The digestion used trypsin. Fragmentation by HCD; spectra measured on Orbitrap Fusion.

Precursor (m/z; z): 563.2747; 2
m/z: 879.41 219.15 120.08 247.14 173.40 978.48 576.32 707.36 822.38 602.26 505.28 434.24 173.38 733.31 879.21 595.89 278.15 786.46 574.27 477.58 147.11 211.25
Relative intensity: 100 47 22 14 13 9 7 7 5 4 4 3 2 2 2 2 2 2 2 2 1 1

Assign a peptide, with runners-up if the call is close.
FVGDMAAGVMK - near certain

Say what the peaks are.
{"y1 +K": 147.11, "y2 +M": 278.15, "y4 +GV": 434.24, "y5 +A": 505.28, "y6 +A": 576.32, "y7 +M": 707.36, "y8 +D": 822.38, "y9 +G": 879.41, "y10 +V": 978.48, "b2 +FV": 247.14, "a2": 219.15, "Imm-F": 120.08}